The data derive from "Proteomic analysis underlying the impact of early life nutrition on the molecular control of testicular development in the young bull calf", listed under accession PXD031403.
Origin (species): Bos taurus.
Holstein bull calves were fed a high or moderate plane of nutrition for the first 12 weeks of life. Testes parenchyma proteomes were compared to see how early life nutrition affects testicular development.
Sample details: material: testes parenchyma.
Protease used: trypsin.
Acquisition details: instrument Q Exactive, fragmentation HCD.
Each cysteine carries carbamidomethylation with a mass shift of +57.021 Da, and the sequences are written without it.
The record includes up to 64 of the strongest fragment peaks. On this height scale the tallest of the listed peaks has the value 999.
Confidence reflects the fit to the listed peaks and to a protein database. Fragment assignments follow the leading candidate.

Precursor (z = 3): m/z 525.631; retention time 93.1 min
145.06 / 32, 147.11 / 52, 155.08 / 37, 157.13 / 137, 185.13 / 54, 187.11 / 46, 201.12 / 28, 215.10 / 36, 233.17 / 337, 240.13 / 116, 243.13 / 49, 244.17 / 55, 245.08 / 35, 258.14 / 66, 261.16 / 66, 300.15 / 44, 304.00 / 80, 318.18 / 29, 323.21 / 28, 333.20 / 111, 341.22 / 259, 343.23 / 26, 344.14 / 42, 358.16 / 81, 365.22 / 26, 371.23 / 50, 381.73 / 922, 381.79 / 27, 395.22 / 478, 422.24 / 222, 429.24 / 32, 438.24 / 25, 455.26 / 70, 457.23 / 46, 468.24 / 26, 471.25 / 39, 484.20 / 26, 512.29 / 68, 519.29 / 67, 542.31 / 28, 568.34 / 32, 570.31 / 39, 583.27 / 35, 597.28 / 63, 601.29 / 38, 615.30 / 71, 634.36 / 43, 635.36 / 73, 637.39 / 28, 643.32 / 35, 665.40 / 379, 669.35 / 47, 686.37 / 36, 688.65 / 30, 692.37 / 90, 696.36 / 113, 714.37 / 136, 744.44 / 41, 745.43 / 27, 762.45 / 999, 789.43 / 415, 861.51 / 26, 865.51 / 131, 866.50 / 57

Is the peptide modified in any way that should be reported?
No.

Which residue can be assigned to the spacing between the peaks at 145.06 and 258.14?
Measured gap 113.08 versus residue mass 113.08: a match to leucine or isoleucine (L/I).

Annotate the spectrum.
ion	m/z
y(1)	147.11
y(2)	244.17
y(3)	341.22
y(4)	455.26
y(6)	665.40
y(6)^2+	333.20
y(7)	762.45
y(7)^2+	381.73
y(8)	861.51
b(2)	145.06
b(3)	258.14
b(4)	371.23
b(6)	615.30
b(7)	714.37
y(3)-H2O	323.21
y(4)-NH3	438.24
y(7)-NH3	745.43
b(3)-H2O	240.13
b(6)-H2O	597.28
b(7)-H2O	696.36
a(4)	343.23
int(DV-CO)	187.11
int(SL)	201.12
int(DV)	215.10
int(LE)	243.13
int(ED)	245.08
int(EDV)	344.14
int(LED)	358.16
int(PPIN)	422.24
int(LEDV)	457.23
int(LLED)	471.25
int(PPINP)	519.29

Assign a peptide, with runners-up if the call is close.
GSLLEDVVPPINPPK, 0.99